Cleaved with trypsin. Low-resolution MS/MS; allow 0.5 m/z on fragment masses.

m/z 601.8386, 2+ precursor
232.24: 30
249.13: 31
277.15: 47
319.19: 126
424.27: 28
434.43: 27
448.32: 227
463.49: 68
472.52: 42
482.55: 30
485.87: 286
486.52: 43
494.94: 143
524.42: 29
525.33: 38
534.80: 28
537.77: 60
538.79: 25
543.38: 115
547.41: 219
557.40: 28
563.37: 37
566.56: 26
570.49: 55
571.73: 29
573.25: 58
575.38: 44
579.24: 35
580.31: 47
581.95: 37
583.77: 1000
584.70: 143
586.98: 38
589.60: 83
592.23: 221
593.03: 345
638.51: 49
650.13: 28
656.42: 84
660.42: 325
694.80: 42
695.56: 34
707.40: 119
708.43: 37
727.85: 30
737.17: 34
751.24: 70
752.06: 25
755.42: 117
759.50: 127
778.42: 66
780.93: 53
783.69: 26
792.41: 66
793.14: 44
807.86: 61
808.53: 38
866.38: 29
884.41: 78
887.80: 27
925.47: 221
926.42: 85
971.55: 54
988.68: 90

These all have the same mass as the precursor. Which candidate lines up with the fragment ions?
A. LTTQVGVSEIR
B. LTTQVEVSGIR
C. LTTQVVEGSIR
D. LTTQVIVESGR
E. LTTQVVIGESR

D, i.e. LTTQVIVESGR.

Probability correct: 0.99
Fragment matches: y2 = 232.24, y3 = 319.19, y4 = 448.32, y9-H2O++ = 485.87, y9++ = 494.94, b5-H2O = 525.33, b5 = 543.38, y5 = 547.41, precursor-H2O++ = 593.03, b6-H2O = 638.51, b6 = 656.42, y6 = 660.42, b7 = 755.42, y7 = 759.50, y9 = 988.68